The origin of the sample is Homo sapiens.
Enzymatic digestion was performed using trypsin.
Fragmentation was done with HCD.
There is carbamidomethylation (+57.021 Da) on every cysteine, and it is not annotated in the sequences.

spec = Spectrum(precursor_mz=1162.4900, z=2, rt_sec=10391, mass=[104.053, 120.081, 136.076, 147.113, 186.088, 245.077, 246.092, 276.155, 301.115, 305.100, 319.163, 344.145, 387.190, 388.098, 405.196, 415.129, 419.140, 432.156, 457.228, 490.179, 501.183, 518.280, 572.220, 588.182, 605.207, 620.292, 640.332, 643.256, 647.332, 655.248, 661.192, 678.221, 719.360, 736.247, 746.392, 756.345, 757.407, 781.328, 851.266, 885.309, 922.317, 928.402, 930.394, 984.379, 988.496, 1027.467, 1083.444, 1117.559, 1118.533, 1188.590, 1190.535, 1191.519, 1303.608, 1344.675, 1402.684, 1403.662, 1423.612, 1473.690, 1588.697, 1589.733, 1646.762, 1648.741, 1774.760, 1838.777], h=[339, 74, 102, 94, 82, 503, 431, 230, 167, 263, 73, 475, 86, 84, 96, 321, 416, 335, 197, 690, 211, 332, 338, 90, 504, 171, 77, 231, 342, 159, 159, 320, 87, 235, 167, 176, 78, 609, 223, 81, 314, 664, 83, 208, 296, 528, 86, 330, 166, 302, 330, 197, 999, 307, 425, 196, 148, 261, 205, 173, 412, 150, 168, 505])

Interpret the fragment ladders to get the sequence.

Converting the precursor at m/z 1162.4900 (2+) to neutral mass gives 2322.965 Da.

y ladder from the C-terminus, baseline water + proton = 19.018:
y1 147.113: +128.095 = K
y2 276.155: +129.042 = E
y3 405.196: +129.041 = E
y4 518.280: +113.084 = L/I
y5 647.332: +129.052 = E
y6 746.392: +99.060 = V
y8 988.496: +242.104 = a gap that could be N + Q
y10 1188.590: +200.094 = a gap that could be A + E
y11 1303.608: +115.018 = D
y12 1402.684: +99.076 = V
Mass difference, last y ion to MH+: 921.29 = a gap that this step does not resolve

b series, N-terminal residue first, counted from a proton (1.007):
b? 305.100: +304.093 = a gap that this step does not resolve
b? 419.140: +114.040 = N
b? 490.179: +71.039 = A
b? 605.207: +115.028 = D
b? 736.247: +131.040 = M
b? 851.266: +115.019 = D
b? 922.317: +71.051 = A

Sequence with mass gaps: [304.093]NADMDAVD[200.094][242.104]VELEEK. L is written for L/I.

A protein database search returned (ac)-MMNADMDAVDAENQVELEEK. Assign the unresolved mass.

- (ac)-MM: calculated 304.092, observed 304.093
- AE: calculated 200.080, observed 200.094
- NQ: calculated 242.102, observed 242.104
Peptide mass: 2322.965 Da (calculated).

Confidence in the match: 0.99
Annotated peaks: 147.113 -> y_1, 276.155 -> y_2, 405.196 -> y_3, 518.280 -> y_4, 647.332 -> y_5, 746.392 -> y_6, 988.496 -> y_8, 1117.559 -> y_9, 1188.590 -> y_10, 1303.608 -> y_11, 1402.684 -> y_12, 1473.690 -> y_13, 305.100 -> b_2, 419.140 -> b_3, 490.179 -> b_4, 605.207 -> b_5, 736.247 -> b_6, 851.266 -> b_7, 922.317 -> b_8, 387.190 -> y_3-H2O, 588.182 -> b_5-NH3, 186.088 -> internal NA, 246.092 -> internal MN, 301.115 -> internal NAD, 432.156 -> internal MNAD, 104.053 -> immonium M